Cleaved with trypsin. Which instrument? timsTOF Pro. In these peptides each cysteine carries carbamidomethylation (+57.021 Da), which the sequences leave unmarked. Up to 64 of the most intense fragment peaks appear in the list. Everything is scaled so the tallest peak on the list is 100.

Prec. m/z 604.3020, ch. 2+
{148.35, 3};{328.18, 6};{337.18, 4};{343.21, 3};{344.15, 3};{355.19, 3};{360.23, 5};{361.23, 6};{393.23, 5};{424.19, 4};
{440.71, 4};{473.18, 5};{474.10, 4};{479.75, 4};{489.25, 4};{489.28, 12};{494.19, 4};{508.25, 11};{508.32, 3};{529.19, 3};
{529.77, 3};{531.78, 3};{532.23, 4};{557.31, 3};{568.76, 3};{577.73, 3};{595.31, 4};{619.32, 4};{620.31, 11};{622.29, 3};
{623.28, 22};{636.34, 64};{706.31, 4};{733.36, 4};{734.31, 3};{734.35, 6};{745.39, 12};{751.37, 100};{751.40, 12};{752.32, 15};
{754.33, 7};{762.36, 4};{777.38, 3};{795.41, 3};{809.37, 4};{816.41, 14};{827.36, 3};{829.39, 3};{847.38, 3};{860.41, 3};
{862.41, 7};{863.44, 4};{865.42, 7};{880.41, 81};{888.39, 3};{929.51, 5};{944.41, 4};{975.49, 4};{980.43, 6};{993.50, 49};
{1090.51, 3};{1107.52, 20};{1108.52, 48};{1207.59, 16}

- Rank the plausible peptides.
  1) VDLEDFEGRK	confident, 99%

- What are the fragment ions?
  b3 328.18; y3-NH3 343.21; y3 360.23; y7++ 440.71; y4 489.28; y5-NH3 619.32; y5 636.34; y6-H2O 733.36; y6-NH3 734.35; y6 751.37; y7-H2O 862.41; y7 880.41; y8-H2O 975.49; y8 993.50; y9-H2O 1090.51; y9 1108.52; precursor 1207.59

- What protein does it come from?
  Microfibril-associated glycoprotein 4-like (LOC113108681, A0A6P6Q6H1, Carassius auratus), residues 238 to 247 (not unique: other genes encoding it, 5).